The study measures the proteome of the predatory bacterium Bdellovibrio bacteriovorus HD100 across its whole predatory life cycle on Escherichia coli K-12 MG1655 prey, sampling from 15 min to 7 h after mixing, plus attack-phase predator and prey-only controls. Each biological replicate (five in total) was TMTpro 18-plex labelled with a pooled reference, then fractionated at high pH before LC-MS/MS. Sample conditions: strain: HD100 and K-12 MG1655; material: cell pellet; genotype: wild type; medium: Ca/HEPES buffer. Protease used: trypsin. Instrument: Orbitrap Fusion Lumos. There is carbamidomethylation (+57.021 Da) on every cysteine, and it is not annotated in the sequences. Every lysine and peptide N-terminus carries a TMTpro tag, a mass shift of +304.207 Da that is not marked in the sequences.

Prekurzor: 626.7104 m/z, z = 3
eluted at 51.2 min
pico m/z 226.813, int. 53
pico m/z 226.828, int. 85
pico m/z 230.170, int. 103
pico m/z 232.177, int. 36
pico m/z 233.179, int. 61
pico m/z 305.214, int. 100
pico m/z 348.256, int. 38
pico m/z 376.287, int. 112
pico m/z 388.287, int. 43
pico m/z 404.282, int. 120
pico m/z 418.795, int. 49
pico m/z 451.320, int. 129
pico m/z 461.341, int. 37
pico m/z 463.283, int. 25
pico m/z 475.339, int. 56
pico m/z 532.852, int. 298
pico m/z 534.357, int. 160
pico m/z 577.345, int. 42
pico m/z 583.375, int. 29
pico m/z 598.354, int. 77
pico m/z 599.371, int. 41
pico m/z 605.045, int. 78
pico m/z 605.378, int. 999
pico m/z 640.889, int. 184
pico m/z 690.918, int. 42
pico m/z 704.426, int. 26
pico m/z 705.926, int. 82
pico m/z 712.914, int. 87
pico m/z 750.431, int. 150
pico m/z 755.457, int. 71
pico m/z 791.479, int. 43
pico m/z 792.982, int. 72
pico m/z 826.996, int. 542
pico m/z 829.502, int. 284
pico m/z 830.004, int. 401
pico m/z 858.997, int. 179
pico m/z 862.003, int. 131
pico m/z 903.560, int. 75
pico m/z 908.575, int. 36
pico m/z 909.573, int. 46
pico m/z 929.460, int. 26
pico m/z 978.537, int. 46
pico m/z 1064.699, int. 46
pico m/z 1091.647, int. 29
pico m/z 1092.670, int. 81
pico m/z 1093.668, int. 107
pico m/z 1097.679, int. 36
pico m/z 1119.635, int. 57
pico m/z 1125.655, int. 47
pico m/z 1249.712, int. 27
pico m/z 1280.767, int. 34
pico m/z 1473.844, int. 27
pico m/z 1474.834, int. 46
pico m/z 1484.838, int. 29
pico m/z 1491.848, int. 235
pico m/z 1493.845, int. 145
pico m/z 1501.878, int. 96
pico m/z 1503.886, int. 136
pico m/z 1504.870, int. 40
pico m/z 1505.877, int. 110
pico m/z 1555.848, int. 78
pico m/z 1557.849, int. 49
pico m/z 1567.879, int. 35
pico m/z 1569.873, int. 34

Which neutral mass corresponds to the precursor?
1877.109 Da; that is (m/z − 1.00728) times 3.

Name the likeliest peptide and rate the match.
#1 VKLDTDM[Oxidation]K (99%)

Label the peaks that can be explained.
precursor-CH4SO+++ at 605.378; b4++ at 532.852; b6++ at 640.889; y2-CH4SO+ at 534.357; y4-CH4SO+ at 750.431; y1+ at 451.320; b1+ at 404.282; a1+ at 376.287; intact tag at 305.214; y2+ at 598.354; b3++ at 475.339; b2++ at 418.795; y6-CH4SO+ at 978.537; y7+ at 1474.834; b4+ at 1064.699; b6+ at 1280.767; b5++ at 583.375; y5+ at 929.460

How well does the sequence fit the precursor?
Calc. m/z 626.7111, error -1.1 ppm.

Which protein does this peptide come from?
Peptidyl-prolyl cis-trans isomerase (fkpA, Q6MK44), residues 24 to 31.

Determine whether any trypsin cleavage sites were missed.
1 left uncut: after K2.

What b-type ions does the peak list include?
b1, b2, b3, b4, b5 and b6.